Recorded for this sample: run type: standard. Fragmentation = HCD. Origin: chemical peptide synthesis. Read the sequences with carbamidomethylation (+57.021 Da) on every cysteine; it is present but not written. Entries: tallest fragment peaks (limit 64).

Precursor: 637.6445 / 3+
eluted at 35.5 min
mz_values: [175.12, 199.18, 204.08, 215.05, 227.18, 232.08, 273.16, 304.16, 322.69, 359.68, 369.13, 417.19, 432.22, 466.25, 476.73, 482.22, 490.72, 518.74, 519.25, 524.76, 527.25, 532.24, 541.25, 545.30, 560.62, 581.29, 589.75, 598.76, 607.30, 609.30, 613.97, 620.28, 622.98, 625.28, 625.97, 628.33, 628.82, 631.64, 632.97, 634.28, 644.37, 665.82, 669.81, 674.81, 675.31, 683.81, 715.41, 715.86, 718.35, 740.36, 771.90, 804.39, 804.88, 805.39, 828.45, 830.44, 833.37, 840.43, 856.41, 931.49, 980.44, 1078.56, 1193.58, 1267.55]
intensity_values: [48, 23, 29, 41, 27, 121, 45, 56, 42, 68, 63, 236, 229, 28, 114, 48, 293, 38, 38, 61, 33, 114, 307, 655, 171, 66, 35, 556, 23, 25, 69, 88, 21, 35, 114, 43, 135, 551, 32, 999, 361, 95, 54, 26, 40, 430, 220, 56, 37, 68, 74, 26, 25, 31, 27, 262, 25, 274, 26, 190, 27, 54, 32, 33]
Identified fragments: 175.12 (y(1) +R), 304.16 (y(2) +E), 432.22 (y(3) +Q), 545.30 (y(4) +I), 273.16 (y(4)^2), 644.37 (y(5) +V), 322.69 (y(5)^2), 715.41 (y(6) +A), 830.44 (y(7) +D), 931.49 (y(8) +T), 466.25 (y(8)^2), 1078.56 (y(9) +F), 1193.58 (y(10) +D), 665.82 (y(11)^2 +H), 771.90 (y(13)^2 +LV), 840.43 (y(14)^2 +H), 560.62 (y(14)^3), 613.97 (y(15)^3 +C), 232.08 (b(2) +AC), 369.13 (b(3) +H), 482.22 (b(4) +L), 581.29 (b(5) +V), 718.35 (b(6) +H), 359.68 (b(6)^2), 833.37 (b(7) +D), 417.19 (b(7)^2), 980.44 (b(8) +F), 490.72 (b(8)^2), 541.25 (b(9)^2 +T), 598.76 (b(10)^2 +D), 1267.55 (b(11) +A), 634.28 (b(11)^2), 683.81 (b(12)^2 +V), 740.36 (b(13)^2 +I), 804.39 (b(14)^2 +Q), 532.24 (b(9)-H2O^2), 589.75 (b(10)-H2O^2), 625.28 (b(11)-H2O^2), 674.81 (b(12)-H2O^2), 204.08 (a(2)), 631.64 (precursor-H2O^3)
Best match: ACHLVHDFTDAVIQER
Confidence: 0.99
PTMs: only the fixed ones | Precursor mass error: +0.6 ppm | Matched intensity: 86% | Backbone bonds with an ion: 15 of 15 | Measured neutral mass: 1909.912 Da